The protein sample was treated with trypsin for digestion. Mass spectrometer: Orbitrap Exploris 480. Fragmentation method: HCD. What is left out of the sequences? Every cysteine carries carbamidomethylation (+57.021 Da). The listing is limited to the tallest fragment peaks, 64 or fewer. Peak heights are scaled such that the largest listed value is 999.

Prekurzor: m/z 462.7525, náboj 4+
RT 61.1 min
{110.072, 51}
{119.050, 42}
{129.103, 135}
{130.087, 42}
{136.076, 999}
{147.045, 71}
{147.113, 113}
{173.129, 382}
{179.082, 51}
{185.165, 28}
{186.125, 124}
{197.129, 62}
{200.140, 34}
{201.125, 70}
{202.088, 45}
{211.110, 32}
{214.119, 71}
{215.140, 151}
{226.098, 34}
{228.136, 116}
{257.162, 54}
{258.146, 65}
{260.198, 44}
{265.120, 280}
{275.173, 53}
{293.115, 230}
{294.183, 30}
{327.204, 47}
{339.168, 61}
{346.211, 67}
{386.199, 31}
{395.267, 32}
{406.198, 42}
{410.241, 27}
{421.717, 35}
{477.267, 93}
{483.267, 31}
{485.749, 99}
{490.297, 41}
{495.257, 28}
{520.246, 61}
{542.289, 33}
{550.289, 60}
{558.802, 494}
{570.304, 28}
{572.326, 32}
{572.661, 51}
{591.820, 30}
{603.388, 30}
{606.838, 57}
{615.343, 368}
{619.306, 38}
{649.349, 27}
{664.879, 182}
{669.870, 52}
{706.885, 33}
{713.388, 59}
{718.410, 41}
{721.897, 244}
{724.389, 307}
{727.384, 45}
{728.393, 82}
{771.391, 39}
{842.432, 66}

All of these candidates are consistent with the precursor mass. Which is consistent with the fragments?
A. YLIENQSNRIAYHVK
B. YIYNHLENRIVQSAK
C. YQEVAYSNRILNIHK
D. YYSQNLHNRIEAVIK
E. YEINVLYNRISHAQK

Selected: E, YEINVLYNRISHAQK. Matched ions (b and y): 1 for A, 1 for B, 3 for C, 2 for D and 14 for E.

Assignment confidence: 99%
Fragment assignments: 110.072: imm(H), 129.103: y1-H2O, 130.087: y1-NH3, 136.076: imm(Y), 147.113: y1, 173.129: internal IS-CO, 186.125: internal NV-CO, 200.140: internal IN-CO, 201.125: internal IS, 214.119: internal NV, 228.136: internal IN, 257.162: y2-H2O, 258.146: y2-NH3, 265.120: a2, 275.173: y2, 293.115: b2, 327.204: internal INV, 346.211: y3, 406.198: b3, 477.267: y8^2, 483.267: y4, 520.246: b4, 550.289: y9-NH3^2, 558.802: y9^2, 570.304: y5, 606.838: y10-NH3^2, 615.343: y10^2, 619.306: b5, 664.879: y11^2, 713.388: y12-NH3^2, 721.897: y12^2, 842.432: b14-H2O^2